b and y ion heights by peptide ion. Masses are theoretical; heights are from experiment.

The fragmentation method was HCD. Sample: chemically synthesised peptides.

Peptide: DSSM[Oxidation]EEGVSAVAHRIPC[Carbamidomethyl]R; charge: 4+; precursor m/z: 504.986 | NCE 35
  Mz=175.119 | I=25 | id=y1
  Mz=203.066 | I=7 | id=b2
  Mz=303.833 | I=2 | id=y7^3
  Mz=336.855 | I=5 | id=y8^3
  Mz=351.197 | I=2 | id=y5^2
  Mz=360.535 | I=3 | id=y9^3
  Mz=389.545 | I=8 | id=y10^3
  Mz=419.727 | I=12 | id=y6^2
  Mz=432.202 | I=5 | id=y3
  Mz=437.134 | I=2 | id=b4
  Mz=441.575 | I=2 | id=y12^3
  Mz=455.245 | I=37 | id=y7^2
  Mz=504.780 | I=56 | id=y8^2
  Mz=540.298 | I=33 | id=y9^2
  Mz=545.286 | I=5 | id=y4
  Mz=583.814 | I=100 | id=y10^2
  Mz=633.348 | I=7 | id=y11^2
  Mz=661.859 | I=23 | id=y12^2
  Mz=726.380 | I=8 | id=y13^2
  Mz=752.240 | I=3 | id=b7
  Mz=790.902 | I=8 | id=y14^2

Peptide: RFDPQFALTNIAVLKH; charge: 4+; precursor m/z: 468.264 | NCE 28
  Mz=156.077 | I=33 | id=y1
  Mz=248.666 | I=1 | id=y4^2
  Mz=258.632 | I=2 | id=b4^2
  Mz=284.172 | I=7 | id=y2
  Mz=304.177 | I=5 | id=b2
  Mz=322.661 | I=10 | id=b5^2
  Mz=340.726 | I=1 | id=y6^2
  Mz=396.195 | I=5 | id=b6^2
  Mz=397.256 | I=10 | id=y3
  Mz=397.748 | I=5 | id=y7^2
  Mz=409.580 | I=3 | id=y11^3
  Mz=419.204 | I=100 | id=b3
  Mz=431.714 | I=3 | id=b7^2
  Mz=448.272 | I=28 | id=y8^2
  Mz=484.617 | I=3 | id=y13^3
  Mz=496.324 | I=14 | id=y4
  Mz=504.814 | I=33 | id=y9^2
  Mz=516.257 | I=12 | id=b4
  Mz=540.332 | I=39 | id=y10^2
  Mz=567.361 | I=28 | id=y5
  Mz=613.866 | I=30 | id=y11^2
  Mz=644.315 | I=58 | id=b5
  Mz=680.445 | I=7 | id=y6
  Mz=791.383 | I=8 | id=b6
  Mz=794.488 | I=11 | id=y7
  Mz=862.421 | I=3 | id=b7
  Mz=895.536 | I=12 | id=y8
  Mz=1008.620 | I=4 | id=y9

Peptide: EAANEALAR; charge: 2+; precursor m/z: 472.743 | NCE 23
  Mz=175.119 | I=15 | id=y1
  Mz=201.087 | I=21 | id=b2
  Mz=246.156 | I=74 | id=y2
  Mz=272.124 | I=7 | id=b3
  Mz=337.185 | I=19 | id=y6^2
  Mz=359.240 | I=69 | id=y3
  Mz=372.704 | I=19 | id=y7^2
  Mz=386.167 | I=7 | id=b4
  Mz=408.222 | I=7 | id=y8^2
  Mz=430.277 | I=100 | id=y4
  Mz=515.210 | I=5 | id=b5
  Mz=559.320 | I=56 | id=y5
  Mz=673.363 | I=44 | id=y6
  Mz=744.400 | I=52 | id=y7
  Mz=815.437 | I=2 | id=y8

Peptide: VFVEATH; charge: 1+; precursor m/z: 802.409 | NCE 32
  Mz=156.077 | I=100 | id=y1
  Mz=247.144 | I=68 | id=b2
  Mz=257.124 | I=88 | id=y2
  Mz=328.162 | I=25 | id=y3
  Mz=346.213 | I=30 | id=b3
  Mz=457.204 | I=38 | id=y4
  Mz=475.255 | I=20 | id=b4

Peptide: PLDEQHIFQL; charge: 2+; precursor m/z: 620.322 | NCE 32
  Mz=132.102 | I=9 | id=y1
  Mz=211.144 | I=29 | id=b2
  Mz=260.160 | I=21 | id=y2
  Mz=326.171 | I=21 | id=b3
  Mz=360.669 | I=59 | id=b6^2
  Mz=407.229 | I=11 | id=y3
  Mz=417.211 | I=47 | id=b7^2
  Mz=455.214 | I=9 | id=b4
  Mz=490.745 | I=26 | id=b8^2
  Mz=554.775 | I=30 | id=b9^2
  Mz=583.272 | I=22 | id=b5
  Mz=657.372 | I=11 | id=y5
  Mz=720.331 | I=100 | id=b6
  Mz=785.430 | I=3 | id=y6
  Mz=833.415 | I=46 | id=b7
  Mz=914.473 | I=4 | id=y7
  Mz=980.484 | I=35 | id=b8
  Mz=1029.500 | I=27 | id=y8
  Mz=1108.542 | I=5 | id=b9
  Mz=1142.584 | I=14 | id=y9

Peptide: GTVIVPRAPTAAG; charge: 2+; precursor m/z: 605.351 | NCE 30
  Mz=147.076 | I=4 | id=y2
  Mz=159.076 | I=4 | id=b2
  Mz=258.145 | I=14 | id=b3
  Mz=370.706 | I=2 | id=y8^2
  Mz=371.229 | I=22 | id=b4
  Mz=416.214 | I=2 | id=y5
  Mz=470.297 | I=4 | id=b5
  Mz=740.405 | I=100 | id=y8
  Mz=839.473 | I=39 | id=y9
  Mz=952.557 | I=29 | id=y10
  Mz=992.589 | I=2 | id=b10
  Mz=1051.626 | I=3 | id=y11
  Mz=1063.626 | I=4 | id=b11

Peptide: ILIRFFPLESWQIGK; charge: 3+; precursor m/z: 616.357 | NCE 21
  Mz=147.113 | I=5 | id=y1
  Mz=204.134 | I=24 | id=y2
  Mz=227.175 | I=27 | id=b2
  Mz=317.218 | I=15 | id=y3
  Mz=359.698 | I=11 | id=y6^2
  Mz=395.752 | I=32 | id=b6^2
  Mz=424.219 | I=7 | id=y7^2
  Mz=444.279 | I=94 | id=b7^2
  Mz=445.277 | I=17 | id=y4
  Mz=500.821 | I=26 | id=b8^2
  Mz=529.287 | I=68 | id=y9^2
  Mz=565.342 | I=41 | id=b9^2
  Mz=602.822 | I=2 | id=y10^2
  Mz=608.858 | I=12 | id=b10^2
  Mz=631.356 | I=22 | id=y5
  Mz=643.429 | I=6 | id=b5
  Mz=718.388 | I=89 | id=y6
  Mz=754.406 | I=6 | id=y12^2
  Mz=765.927 | I=12 | id=b12^2
  Mz=790.497 | I=84 | id=b6
  Mz=810.948 | I=84 | id=y13^2
  Mz=822.469 | I=9 | id=b13^2
  Mz=847.431 | I=100 | id=y7
  Mz=867.490 | I=30 | id=y14^2
  Mz=887.550 | I=5 | id=b7
  Mz=960.515 | I=20 | id=y8
  Mz=1000.634 | I=23 | id=b8
  Mz=1057.568 | I=24 | id=y9
  Mz=1129.677 | I=8 | id=b9
  Mz=1216.709 | I=7 | id=b10

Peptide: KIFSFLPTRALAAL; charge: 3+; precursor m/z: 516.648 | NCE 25
  Mz=132.102 | I=37 | id=y1
  Mz=203.139 | I=16 | id=y2
  Mz=274.176 | I=2 | id=y3
  Mz=368.723 | I=2 | id=b6^2
  Mz=406.753 | I=25 | id=y8^2
  Mz=463.295 | I=1 | id=y9^2
  Mz=476.287 | I=2 | id=b4
  Mz=581.343 | I=3 | id=b10^2
  Mz=623.355 | I=31 | id=b5
  Mz=637.885 | I=13 | id=b11^2
  Mz=673.403 | I=53 | id=b12^2
  Mz=708.922 | I=100 | id=b13^2
  Mz=715.446 | I=2 | id=y7
  Mz=736.439 | I=12 | id=b6
  Mz=812.499 | I=31 | id=y8

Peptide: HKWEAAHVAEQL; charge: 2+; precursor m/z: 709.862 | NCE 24
  Mz=260.160 | I=23 | id=y2
  Mz=266.161 | I=49 | id=b2
  Mz=452.240 | I=8 | id=b3
  Mz=460.240 | I=15 | id=y4
  Mz=480.246 | I=11 | id=b8^2
  Mz=515.765 | I=11 | id=b9^2
  Mz=559.309 | I=8 | id=y5
  Mz=580.286 | I=29 | id=b10^2
  Mz=581.283 | I=12 | id=b4
  Mz=641.333 | I=27 | id=y11^2
  Mz=644.315 | I=100 | id=b11^2
  Mz=696.367 | I=10 | id=y6
  Mz=723.357 | I=18 | id=b6
  Mz=838.442 | I=10 | id=y8
  Mz=860.416 | I=12 | id=b7
  Mz=959.485 | I=23 | id=b8
  Mz=1030.522 | I=11 | id=b9
  Mz=1153.564 | I=62 | id=y10
  Mz=1159.564 | I=20 | id=b10

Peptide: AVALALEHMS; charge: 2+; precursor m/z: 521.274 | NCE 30
  Mz=106.050 | I=8 | id=y1
  Mz=171.113 | I=100 | id=b2
  Mz=237.090 | I=4 | id=y2
  Mz=242.150 | I=89 | id=b3
  Mz=344.160 | I=2 | id=y6^2
  Mz=355.234 | I=14 | id=b4
  Mz=374.149 | I=49 | id=y3
  Mz=400.702 | I=3 | id=y7^2
  Mz=403.232 | I=1 | id=b8^2
  Mz=426.271 | I=8 | id=b5
  Mz=436.221 | I=2 | id=y8^2
  Mz=503.192 | I=23 | id=y4
  Mz=539.355 | I=1 | id=b6
  Mz=616.276 | I=34 | id=y5
  Mz=668.398 | I=1 | id=b7
  Mz=687.313 | I=83 | id=y6
  Mz=800.397 | I=36 | id=y7
  Mz=805.457 | I=2 | id=b8
  Mz=871.434 | I=81 | id=y8
  Mz=970.503 | I=1 | id=y9

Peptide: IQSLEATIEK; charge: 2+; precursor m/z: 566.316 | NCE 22
  Mz=242.150 | I=45 | id=b2
  Mz=276.155 | I=1 | id=y2
  Mz=329.182 | I=6 | id=b3
  Mz=442.266 | I=1 | id=b4
  Mz=490.287 | I=2 | id=y4
  Mz=509.774 | I=11 | id=y9^2
  Mz=561.324 | I=6 | id=y5
  Mz=690.367 | I=8 | id=y6
  Mz=803.451 | I=8 | id=y7
  Mz=890.483 | I=100 | id=y8
  Mz=1018.542 | I=6 | id=y9

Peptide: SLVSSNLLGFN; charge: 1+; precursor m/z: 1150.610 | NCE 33
  Mz=133.061 | I=16 | id=y1
  Mz=201.123 | I=81 | id=b2
  Mz=280.129 | I=24 | id=y2
  Mz=300.192 | I=68 | id=b3
  Mz=337.151 | I=12 | id=y3
  Mz=387.224 | I=39 | id=b4
  Mz=450.235 | I=29 | id=y4
  Mz=474.256 | I=10 | id=b5
  Mz=563.319 | I=10 | id=y5
  Mz=588.299 | I=29 | id=b6
  Mz=677.362 | I=1 | id=y6
  Mz=701.383 | I=100 | id=b7
  Mz=814.467 | I=7 | id=b8
  Mz=871.488 | I=5 | id=b9
  Mz=1018.557 | I=1 | id=b10

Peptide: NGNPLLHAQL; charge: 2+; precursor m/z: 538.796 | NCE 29
  Mz=132.102 | I=11 | id=y1
  Mz=172.072 | I=39 | id=b2
  Mz=260.160 | I=4 | id=y2
  Mz=286.115 | I=41 | id=b3
  Mz=331.198 | I=4 | id=y3
  Mz=396.242 | I=28 | id=y7^2
  Mz=409.219 | I=1 | id=b8^2
  Mz=453.264 | I=4 | id=y8^2
  Mz=468.257 | I=22 | id=y4
  Mz=473.249 | I=3 | id=b9^2
  Mz=581.341 | I=14 | id=y5
  Mz=609.336 | I=1 | id=b6
  Mz=694.425 | I=6 | id=y6
  Mz=746.394 | I=2 | id=b7
  Mz=791.477 | I=100 | id=y7
  Mz=817.432 | I=3 | id=b8
  Mz=905.520 | I=7 | id=y8
  Mz=945.490 | I=3 | id=b9
  Mz=962.542 | I=3 | id=y9